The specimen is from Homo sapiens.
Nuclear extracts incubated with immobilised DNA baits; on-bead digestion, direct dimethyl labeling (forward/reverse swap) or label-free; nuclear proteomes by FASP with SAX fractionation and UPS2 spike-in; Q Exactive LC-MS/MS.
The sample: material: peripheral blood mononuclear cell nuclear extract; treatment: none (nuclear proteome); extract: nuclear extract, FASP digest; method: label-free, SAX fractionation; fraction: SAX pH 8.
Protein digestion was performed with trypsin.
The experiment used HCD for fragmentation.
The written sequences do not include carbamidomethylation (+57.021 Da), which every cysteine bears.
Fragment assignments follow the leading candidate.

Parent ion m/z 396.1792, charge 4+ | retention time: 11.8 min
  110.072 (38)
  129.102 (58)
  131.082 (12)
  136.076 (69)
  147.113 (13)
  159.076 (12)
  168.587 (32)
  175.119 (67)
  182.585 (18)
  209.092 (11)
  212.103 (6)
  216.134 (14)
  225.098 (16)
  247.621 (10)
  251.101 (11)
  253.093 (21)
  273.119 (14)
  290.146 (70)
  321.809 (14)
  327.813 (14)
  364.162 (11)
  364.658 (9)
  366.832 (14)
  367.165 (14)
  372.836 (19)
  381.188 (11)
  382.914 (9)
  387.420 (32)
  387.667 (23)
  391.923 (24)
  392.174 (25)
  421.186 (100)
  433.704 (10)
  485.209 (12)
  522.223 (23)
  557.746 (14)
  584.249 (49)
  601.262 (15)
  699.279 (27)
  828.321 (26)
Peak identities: immonium H = 110.072; int. SA-CO = 131.082; immonium Y = 136.076; int. SA = 159.076; y1 = 175.119; b3-NH3++ = 182.585; a2 = 216.134; int. HS = 225.098; int. DH = 253.093; y2-NH3 = 273.119; y2 = 290.146; b3-NH3 = 364.162; b3 = 381.188; precursor-NH3++++ = 391.923; precursor-NH3++++ 13C = 392.174; y3 = 421.186; b8-NH3++ = 433.704; y12+++ = 485.209; y8++ = 522.223; y9++ = 557.746; y4 = 584.249; y10++ = 601.262; y5 = 699.279; y6 = 828.321
Sequence: KDHSASKEDYMDR (0.99)
Molecular formula: C64H100N20O25S
Calculated mass: 1580.6889 Da
Mass error: -0.8 ppm
Matched intensity: 71%
Cleavages seen: 10 of 12
Protein: mRNA (2'-O-methyladenosine-N(6)-)-methyltransferase (PCIF1, Q9H4Z3)
Observed mass: 1580.688 Da